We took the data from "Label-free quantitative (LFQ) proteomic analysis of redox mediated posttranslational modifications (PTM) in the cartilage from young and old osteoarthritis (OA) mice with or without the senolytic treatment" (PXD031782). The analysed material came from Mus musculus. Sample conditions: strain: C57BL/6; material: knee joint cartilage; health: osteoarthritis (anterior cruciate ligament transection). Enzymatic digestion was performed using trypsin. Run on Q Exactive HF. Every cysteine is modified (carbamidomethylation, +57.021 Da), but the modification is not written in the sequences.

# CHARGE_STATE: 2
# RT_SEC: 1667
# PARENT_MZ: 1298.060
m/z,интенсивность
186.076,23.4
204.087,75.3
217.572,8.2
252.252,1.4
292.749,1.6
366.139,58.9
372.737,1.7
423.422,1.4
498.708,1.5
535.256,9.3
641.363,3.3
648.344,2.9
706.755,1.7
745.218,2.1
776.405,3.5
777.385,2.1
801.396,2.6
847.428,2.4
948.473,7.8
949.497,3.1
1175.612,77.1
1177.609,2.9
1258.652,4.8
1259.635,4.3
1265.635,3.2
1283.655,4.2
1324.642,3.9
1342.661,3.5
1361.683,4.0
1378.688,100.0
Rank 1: N(+1419.50)ITAQICIDK
Match confidence: strong
Alternative assignments: nothing close
Explained intensity: 87%
From protein: Collagen alpha-1(VI) chain (Col6a1, Q04857)
Taxon: Mus musculus
Stretches of unproven order: N1-I2, I8-K10
Matched peaks: Y1 = 1378.69 | Y0 = 1175.61 | HexNAc = 204.09 | HexHexNAc = 366.14 | HexNAc-H2O = 186.08 | y4 = 535.26 | y8 = 948.47 | y6 = 776.41 | b6 = 641.36 | y5 = 648.34 | b7 = 801.40 | y7 = 847.43